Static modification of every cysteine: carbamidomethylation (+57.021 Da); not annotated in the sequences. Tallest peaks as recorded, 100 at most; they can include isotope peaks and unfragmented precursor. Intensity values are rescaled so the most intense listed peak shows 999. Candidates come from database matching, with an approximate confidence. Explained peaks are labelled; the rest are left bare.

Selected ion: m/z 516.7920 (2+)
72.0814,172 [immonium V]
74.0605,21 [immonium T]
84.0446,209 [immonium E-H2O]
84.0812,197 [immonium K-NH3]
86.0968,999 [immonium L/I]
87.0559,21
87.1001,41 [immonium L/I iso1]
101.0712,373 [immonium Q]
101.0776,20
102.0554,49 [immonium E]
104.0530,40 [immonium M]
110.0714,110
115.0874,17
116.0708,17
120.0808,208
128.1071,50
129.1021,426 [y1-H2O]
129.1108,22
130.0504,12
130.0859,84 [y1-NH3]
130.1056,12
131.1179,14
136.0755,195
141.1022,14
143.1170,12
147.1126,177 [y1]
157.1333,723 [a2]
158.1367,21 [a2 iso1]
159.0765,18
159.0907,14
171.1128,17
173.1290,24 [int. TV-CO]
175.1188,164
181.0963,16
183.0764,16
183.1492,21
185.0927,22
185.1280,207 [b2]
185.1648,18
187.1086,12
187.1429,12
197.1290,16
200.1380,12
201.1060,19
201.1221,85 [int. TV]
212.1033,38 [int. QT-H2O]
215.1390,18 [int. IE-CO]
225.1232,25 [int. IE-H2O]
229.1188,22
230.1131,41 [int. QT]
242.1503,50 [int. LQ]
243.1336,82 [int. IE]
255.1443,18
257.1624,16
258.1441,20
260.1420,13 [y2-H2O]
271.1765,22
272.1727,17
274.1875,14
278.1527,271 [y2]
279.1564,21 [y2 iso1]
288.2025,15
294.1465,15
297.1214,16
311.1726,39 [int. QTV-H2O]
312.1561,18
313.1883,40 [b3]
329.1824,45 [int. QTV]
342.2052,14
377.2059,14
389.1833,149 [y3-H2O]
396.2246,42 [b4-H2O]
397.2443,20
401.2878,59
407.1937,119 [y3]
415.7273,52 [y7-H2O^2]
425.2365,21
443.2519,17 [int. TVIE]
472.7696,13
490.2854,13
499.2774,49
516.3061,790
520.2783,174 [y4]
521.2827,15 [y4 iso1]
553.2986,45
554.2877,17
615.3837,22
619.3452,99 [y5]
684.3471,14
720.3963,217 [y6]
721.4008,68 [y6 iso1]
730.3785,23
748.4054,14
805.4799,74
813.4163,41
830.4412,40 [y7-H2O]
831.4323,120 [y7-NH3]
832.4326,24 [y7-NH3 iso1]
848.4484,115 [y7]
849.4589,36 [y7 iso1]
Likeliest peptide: ALQTVIEMK - 0.99
Mods: none | Elemental formula: C45H81N11O14S | Theoretical neutral mass: 1031.5685 Da | Share of listed intensity explained: 70% | Backbone bonds with an ion: 7 of 8 | Observed mass: 1031.569 Da | Residues whose order the peaks leave open: A1-L2

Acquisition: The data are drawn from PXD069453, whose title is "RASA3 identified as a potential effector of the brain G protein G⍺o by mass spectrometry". This sample is of Mus musculus origin. Sample details: material: whole brain lysate immunoprecipitate; treatment: anti-Gαo IP, GTPγS; dose: 100 µM nucleotide; extract: gel plug in-gel tryptic digest. The peptides result from digestion with trypsin. Acquisition was done on Q Exactive Plus.